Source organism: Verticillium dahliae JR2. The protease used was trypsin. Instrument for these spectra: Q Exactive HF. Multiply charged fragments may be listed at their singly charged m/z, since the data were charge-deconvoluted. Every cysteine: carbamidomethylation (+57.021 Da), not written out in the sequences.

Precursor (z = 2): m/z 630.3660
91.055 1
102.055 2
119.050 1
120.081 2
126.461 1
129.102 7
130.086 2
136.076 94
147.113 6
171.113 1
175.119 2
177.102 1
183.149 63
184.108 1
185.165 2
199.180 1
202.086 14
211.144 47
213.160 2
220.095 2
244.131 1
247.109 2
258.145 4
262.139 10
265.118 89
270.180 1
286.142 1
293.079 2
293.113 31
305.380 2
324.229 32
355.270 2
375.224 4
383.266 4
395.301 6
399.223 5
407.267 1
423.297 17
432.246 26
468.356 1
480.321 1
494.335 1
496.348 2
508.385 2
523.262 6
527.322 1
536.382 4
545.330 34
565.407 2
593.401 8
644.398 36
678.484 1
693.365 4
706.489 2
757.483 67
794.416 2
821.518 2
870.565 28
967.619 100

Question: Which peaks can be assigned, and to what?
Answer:
y1 +K: 147.113
y2 +D: 262.139
y3 +L: 375.224
y4 +G: 432.246
y5 +L: 545.330
y6 +V: 644.398
y7 +L: 757.483
y8 +L: 870.565
y9 +P: 967.619
b2 +YE: 293.113
y1-H2O: 129.102
y1-NH3: 130.086
y2-H2O: 244.131
y5-H2O: 527.322
a2: 265.118
int LG: 171.113
int PL-CO: 183.149
int LV-CO: 185.165
int PL: 211.144
int LV: 213.160
int VLG: 270.180
int GLD: 286.142
int PLL: 324.229
int LVLG: 383.266
int LGLD: 399.223
int PLLV: 423.297
int PLLVL: 536.382
int PLLVLG: 593.401
immonium E: 102.055
immonium Y: 136.076

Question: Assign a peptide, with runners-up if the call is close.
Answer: YEPLLVLGLDK, 0.99

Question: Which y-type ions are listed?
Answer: y1, y2, y3, y4, y5, y6, y7, y8 and y9.

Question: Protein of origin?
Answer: 40S ribosomal protein S16 (BJF96_g1881, A0A2J8CCU4), residues 49 to 59.